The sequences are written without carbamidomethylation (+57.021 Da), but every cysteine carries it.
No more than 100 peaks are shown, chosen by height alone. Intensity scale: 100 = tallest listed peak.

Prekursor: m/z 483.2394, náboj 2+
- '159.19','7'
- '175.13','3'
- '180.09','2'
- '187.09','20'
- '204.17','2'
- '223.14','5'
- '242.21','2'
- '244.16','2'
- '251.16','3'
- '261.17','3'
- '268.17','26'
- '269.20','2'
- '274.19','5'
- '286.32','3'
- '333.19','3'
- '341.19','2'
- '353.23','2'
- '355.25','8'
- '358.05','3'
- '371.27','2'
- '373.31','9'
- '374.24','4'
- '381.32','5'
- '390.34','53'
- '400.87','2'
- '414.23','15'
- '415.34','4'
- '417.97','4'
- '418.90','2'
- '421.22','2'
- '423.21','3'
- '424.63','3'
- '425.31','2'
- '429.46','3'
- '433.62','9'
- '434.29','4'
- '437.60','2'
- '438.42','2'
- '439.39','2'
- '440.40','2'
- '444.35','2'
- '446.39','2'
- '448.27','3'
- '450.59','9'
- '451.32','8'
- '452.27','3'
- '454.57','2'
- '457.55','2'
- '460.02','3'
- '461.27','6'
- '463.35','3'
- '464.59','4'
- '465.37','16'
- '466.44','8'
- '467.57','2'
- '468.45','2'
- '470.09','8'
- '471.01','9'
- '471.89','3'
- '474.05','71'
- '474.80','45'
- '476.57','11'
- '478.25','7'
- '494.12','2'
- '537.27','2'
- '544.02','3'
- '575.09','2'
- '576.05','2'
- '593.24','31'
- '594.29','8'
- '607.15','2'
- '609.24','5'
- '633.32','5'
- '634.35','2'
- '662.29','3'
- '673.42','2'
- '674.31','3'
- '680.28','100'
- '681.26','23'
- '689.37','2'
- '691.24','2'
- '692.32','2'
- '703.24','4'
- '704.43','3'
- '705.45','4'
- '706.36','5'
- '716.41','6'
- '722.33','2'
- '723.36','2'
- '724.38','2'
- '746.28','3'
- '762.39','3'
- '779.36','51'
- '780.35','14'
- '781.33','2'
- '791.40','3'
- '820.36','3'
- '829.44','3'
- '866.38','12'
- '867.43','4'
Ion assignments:
* 175.13 = y1
* 274.19 = y2
* 421.22 = y3
* 478.25 = y4
* 593.24 = y5
* 680.28 = y6
* 779.36 = y7
* 390.34 = y7²⁺
* 866.38 = y8
* 433.62 = y8²⁺
* 187.09 = b2
* 373.31 = b4
* 692.32 = b7
* 791.40 = b8
* 662.29 = y6-H2O
* 268.17 = b3-H2O
* 355.25 = b4-H2O
* 674.31 = b7-H2O
* 159.19 = a2
* 474.05 = precursor-H2O²⁺
* 594.29 = y5+i
* 681.26 = y6+i
* 780.35 = y7+i
* 867.43 = y8+i
Potential peptides:
1. VSVSDGM[Oxidation]VR (firm)
Mods: oxidation on M7; Calculated monoisotopic mass: 964.4648 Da; Precursor mass error: -0.6 ppm; Intensity explained: 60%; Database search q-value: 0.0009; Precursor neutral mass: 964.464 Da; Order not shown by the fragments: none

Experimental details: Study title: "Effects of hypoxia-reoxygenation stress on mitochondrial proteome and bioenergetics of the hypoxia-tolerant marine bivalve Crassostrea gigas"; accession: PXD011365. Sample: Magallana gigas. The sample: material: gill mitochondria; extract: phosphoprotein-enriched mitochondrial proteins. Digestion was done with trypsin. Low-resolution MS/MS; allow 0.5 m/z on fragment masses.